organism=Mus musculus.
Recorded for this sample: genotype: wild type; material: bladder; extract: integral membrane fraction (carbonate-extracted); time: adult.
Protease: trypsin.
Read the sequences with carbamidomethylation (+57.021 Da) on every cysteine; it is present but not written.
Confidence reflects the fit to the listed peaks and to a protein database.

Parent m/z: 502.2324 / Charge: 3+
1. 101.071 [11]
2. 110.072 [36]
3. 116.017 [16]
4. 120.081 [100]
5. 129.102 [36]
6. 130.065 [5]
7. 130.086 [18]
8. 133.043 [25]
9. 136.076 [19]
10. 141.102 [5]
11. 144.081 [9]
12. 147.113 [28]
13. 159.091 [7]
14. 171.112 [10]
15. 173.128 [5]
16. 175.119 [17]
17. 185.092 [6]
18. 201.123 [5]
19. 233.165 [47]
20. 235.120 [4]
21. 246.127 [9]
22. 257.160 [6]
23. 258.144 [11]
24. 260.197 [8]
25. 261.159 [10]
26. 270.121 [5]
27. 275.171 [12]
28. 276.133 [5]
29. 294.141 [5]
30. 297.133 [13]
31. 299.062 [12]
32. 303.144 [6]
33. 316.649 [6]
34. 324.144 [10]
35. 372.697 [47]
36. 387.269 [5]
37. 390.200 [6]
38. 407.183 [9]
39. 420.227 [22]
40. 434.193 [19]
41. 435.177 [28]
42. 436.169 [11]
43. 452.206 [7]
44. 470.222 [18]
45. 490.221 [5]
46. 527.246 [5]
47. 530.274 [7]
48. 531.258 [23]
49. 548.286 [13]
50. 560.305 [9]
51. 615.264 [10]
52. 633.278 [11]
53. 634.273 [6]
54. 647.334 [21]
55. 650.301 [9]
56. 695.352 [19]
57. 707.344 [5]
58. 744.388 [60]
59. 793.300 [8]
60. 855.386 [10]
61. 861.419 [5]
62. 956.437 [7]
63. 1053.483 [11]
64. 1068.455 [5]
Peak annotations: 147.113 [y1 +K]; 260.197 [y2 +I]; 420.227 [y3 +C]; 548.286 [y4 +Q]; 695.352 [y5 +F]; 855.386 [y6 +C]; 956.437 [y7 +T]; 1053.483 [y8 +P]; 527.246 [y8^2]; 452.206 [b3 +QWH]; 650.301 [b5 +PT]; 129.102 [y1-H2O]; 130.086 [y1-NH3]; 530.274 [y4-H2O]; 531.258 [y4-NH3]; 297.133 [b2-H2O]; 434.193 [b3-H2O]; 435.177 [b3-NH3]; 633.278 [b5-NH3]; 316.649 [b5-H2O^2]; 793.300 [b6-NH3]; 101.071 [a1]; 235.120 [internal-HP]; 276.133 [internal-FQ]; 324.144 [internal-WH]; 110.072 [Imm-H]; 120.081 [Imm-F]; 133.043 [Imm-C(cam)]; 159.091 [Imm-W]
Best candidate: QWHPTCFQCIK
How sure: 99%
Other contenders: nothing close
Molecular formula: C67H97N19O17S2
Error: +0.2 ppm
Intensity explained: 54%
Protein: LIM and cysteine-rich domains protein 1 (Lmcd1, Q8VEE1)
Precursor neutral mass: 1503.675 Da
Order taken from the database: Q1-H3